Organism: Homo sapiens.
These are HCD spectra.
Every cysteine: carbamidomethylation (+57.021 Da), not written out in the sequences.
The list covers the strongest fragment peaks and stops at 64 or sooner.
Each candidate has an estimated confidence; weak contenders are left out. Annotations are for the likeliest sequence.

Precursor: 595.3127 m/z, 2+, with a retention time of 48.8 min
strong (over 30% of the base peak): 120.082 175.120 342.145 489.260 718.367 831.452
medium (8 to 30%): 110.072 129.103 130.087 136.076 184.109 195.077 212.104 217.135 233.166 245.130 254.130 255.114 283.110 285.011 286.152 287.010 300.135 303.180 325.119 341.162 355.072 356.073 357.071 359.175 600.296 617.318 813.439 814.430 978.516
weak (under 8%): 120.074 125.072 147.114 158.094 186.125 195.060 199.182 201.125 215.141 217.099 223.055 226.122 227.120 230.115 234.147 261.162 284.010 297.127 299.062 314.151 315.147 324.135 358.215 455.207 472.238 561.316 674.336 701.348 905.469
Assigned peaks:
  175.12 y1 +R
  303.18 y2 +Q
  489.26 y3 +W
  617.32 y4 +Q
  718.37 y5 +T
  831.45 y6 +L
  978.52 y7 +F
  212.10 b2 +NP
  359.18 b3 +F
  158.09 y1-NH3
  286.15 y2-NH3
  472.24 y3-NH3
  600.30 y4-NH3
  701.35 y5-NH3
  813.44 y6-H2O
  814.43 y6-NH3
  195.08 b2-NH3
  341.16 b3-H2O
  342.15 b3-NH3
  184.11 a2
  215.14 internal LT
  217.14 internal PF-CO
  230.12 internal TQ
  233.17 internal FL-CO
  245.13 internal PF
  261.16 internal FL
  315.15 internal QW
  358.22 internal PFL
  120.08 Imm-F
Candidate sequences:
1) NPFLTQWQR 0.99
Elemental formula: C55H80N16O14
Monoisotopic mass: 1188.6040 Da
Matched intensity: 67%
Bond coverage: 7 of 8
Residues whose order the peaks leave open: N1-P2